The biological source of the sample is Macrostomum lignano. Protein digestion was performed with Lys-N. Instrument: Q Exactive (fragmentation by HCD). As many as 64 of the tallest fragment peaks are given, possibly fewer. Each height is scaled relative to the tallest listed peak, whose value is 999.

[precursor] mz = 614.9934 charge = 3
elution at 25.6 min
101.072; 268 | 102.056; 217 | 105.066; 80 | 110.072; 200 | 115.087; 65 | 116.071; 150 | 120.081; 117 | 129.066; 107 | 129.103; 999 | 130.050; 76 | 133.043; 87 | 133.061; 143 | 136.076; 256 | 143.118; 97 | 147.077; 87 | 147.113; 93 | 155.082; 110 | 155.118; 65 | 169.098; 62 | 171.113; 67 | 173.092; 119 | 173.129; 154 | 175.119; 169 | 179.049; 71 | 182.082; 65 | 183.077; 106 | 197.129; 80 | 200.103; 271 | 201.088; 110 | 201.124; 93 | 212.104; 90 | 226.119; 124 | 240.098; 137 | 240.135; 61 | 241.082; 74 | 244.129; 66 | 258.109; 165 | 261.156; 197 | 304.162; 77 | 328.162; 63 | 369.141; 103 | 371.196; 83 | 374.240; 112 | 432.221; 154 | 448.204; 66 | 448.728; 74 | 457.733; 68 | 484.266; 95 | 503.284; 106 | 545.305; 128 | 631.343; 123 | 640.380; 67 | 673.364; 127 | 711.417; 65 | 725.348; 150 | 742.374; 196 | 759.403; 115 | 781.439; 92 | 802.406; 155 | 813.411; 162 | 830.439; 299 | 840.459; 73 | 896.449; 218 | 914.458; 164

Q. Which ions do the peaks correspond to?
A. 147.113 is y(1) +K, 261.156 is y(2) +N, 374.240 is y(3) +L, 503.284 is y(4) +E, 631.343 is y(5) +Q, 759.403 is y(6) +Q, 830.439 is y(7) +A, 742.374 is b(7), 813.411 is b(8) +A, 914.458 is b(9) +T, 457.733 is b(9)^2, 129.103 is y(1)-H2O, 244.129 is y(2)-NH3, 371.196 is y(6)-H2O^2, 725.348 is b(7)-NH3, 896.449 is b(9)-H2O, 448.728 is b(9)-H2O^2, 328.162 is int. AQQ, 101.072 is immonium Q, 102.056 is immonium E

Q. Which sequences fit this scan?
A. KLEEQGGATVAQQELNK
Conf.: very high